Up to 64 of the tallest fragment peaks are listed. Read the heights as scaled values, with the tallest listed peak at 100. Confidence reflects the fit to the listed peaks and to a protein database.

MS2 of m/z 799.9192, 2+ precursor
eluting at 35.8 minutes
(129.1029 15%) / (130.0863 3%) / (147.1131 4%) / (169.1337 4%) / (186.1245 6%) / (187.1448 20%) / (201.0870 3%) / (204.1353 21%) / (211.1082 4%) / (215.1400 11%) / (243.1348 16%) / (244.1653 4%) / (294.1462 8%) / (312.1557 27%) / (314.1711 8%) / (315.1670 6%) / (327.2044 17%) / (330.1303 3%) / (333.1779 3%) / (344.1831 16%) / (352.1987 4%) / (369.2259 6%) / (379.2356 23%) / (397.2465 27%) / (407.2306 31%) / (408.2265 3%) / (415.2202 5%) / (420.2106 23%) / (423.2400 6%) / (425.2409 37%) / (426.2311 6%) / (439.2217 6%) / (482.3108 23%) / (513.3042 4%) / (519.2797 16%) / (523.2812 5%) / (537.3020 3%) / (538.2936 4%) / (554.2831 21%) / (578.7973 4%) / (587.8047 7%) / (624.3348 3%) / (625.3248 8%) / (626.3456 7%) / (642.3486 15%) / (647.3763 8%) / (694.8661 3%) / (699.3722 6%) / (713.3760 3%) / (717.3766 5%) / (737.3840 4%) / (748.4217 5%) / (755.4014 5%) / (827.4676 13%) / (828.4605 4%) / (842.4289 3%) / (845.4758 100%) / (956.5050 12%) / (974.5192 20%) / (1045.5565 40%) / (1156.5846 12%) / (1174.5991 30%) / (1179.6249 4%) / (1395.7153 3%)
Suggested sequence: [Gln->pyro-Glu]-QVTIEAEPTKVSEGK 99%
Formula: C69H115N17O26
Mass error: +2.5 ppm
Matched intensity: 84%
Backbone bonds with an ion: 13 of 14
Precursor neutral mass: 1597.824 Da
Peak annotations: 129.10: y1-H2O, 130.09: y1-NH3, 147.11: y1, 186.12: y2-H2O, 187.14: TI-CO internal, 201.09: EA internal, 204.14: y2, 211.11: b2, 215.14: TI internal, 243.13: IE internal, 294.15: b3-H2O, 312.16: b3, 314.17: IEA internal, 315.17: y3-H2O, 327.20: PTK internal, 330.13: EAE internal, 333.18: y3, 344.18: TIE internal, 397.25: a4, 407.23: b4-H2O, 415.22: TIEA internal, 420.21: y4, 423.24: y8++, 425.24: b4, 513.30: PTKVS internal, 519.28: y5, 523.28: y10++, 554.28: b5, 578.80: y11-H2O++, 587.80: y11++, 625.32: b6, 642.35: PTKVSE internal, 647.38: y6, 694.87: y13++, 748.42: y7, 827.47: y8-H2O, 845.48: y8, 956.51: y9-H2O, 974.52: y9, 1045.56: y10, 1156.58: y11-H2O, 1174.60: y11, 1179.62: b11, 1395.72: b13

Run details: Origin (species): Homo sapiens. Fragmentation used: HCD.